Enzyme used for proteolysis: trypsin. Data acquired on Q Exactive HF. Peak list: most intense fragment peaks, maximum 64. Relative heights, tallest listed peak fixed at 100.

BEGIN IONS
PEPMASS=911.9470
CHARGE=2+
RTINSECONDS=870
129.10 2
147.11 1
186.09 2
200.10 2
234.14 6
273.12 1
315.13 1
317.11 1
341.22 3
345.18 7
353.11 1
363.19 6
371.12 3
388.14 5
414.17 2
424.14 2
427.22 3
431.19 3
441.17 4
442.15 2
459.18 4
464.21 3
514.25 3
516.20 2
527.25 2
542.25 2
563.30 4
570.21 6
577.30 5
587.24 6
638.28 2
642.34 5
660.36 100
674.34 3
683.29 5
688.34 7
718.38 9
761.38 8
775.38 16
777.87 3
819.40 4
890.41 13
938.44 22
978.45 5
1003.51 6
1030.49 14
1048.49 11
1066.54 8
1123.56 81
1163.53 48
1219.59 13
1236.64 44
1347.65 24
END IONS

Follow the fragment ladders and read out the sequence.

With m/z 911.9470 and charge 2+, the precursor has a neutral mass of 1821.879 Da.

y series (read from the C-terminus; start 19.018, water plus a proton):
y1 147.11: +128.09 = K
y2 234.14: +87.03 = S
y3 363.19: +129.05 = E
y5 563.30: +200.11 = perhaps L/I + S, or T + V (order unknown)
y6 660.36: +97.06 = P
y7 775.38: +115.02 = D
y8 938.44: +163.06 = Y
y9 1066.54: +128.10 = K
y10 1123.56: +57.02 = G
y11 1236.64: +113.08 = L/I
End of the y ladder to MH+: 586.25 = a gap, left open

b series (read from the N-terminus; start 1.007, a proton):
b2 186.09: +185.08 = perhaps A + N, or G + Q (order unknown)
b3 273.12: +87.03 = S
b4 388.14: +115.02 = D
b5 459.18: +71.04 = A
b6 587.24: +128.06 = Q
b? 1048.49: +461.25 = a gap, left open
b? 1163.53: +115.04 = D

Putting the steps together: [185.08]SDAQLGKYDP[200.11]ESK. This is not a full sequence. Any L could be I.

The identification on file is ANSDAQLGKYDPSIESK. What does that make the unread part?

185.08 = AN (calculated 185.080)
200.11 = SI (calculated 200.116)
Its calculated mass is 1821.874 Da, and the precursor gives 1821.879.

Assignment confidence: confident
Explained peaks:
147.11	y_1 +K
234.14	y_2 +S
363.19	y_3 +E
563.30	y_5 +SI
660.36	y_6 +P
775.38	y_7 +D
938.44	y_8 +Y
1066.54	y_9 +K
1123.56	y_10 +G
1236.64	y_11 +L
718.38	y_13^2 +AQ
819.40	y_15^2 +SD
186.09	b_2 +AN
273.12	b_3 +S
388.14	b_4 +D
459.18	b_5 +A
587.24	b_6 +Q
1048.49	b_10
1163.53	b_11 +D
129.10	y_1-H2O
345.18	y_3-H2O
642.34	y_6-H2O
674.34	y_12-NH3^2
371.12	b_4-NH3
441.17	b_5-H2O
442.15	b_5-NH3
570.21	b_6-NH3
683.29	b_7-NH3
1030.49	b_10-H2O
431.19	a_5
200.10	internal AQ
315.13	internal DAQ
427.22	internal PSIE
464.21	internal GKYD
514.25	internal PSIES